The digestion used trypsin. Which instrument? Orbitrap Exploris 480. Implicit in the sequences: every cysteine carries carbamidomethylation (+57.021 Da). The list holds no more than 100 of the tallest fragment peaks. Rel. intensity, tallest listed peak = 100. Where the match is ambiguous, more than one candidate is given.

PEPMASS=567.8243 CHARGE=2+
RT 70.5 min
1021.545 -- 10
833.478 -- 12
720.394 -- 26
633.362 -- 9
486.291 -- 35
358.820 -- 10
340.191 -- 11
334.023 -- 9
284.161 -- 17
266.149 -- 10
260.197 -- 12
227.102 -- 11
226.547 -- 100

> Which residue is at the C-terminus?
Lysine, written K.

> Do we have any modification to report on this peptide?
The answer is no.

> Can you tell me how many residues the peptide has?
Residues: 10.

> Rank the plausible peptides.
LSTISFPEIK (confident)

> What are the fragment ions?
internal PE 227.102, y2 260.197, b3-H2O 284.161, y4 486.291, y5 633.362, y6 720.394, y7 833.478

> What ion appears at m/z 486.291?
m/z 486.291 corresponds to y4, i.e. the last 4 residues (PEIK), charge 1+.

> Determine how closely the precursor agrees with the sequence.
m/z (calc) = 567.8239; error = +0.7 ppm.

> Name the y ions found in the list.
y2, y4, y5, y6 and y7.

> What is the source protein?
Alkaline phosphatase (JM64_07260, A0A172T420, Fervidobacterium pennivorans), residues 421 to 430; number of other genes with the same peptide: 2.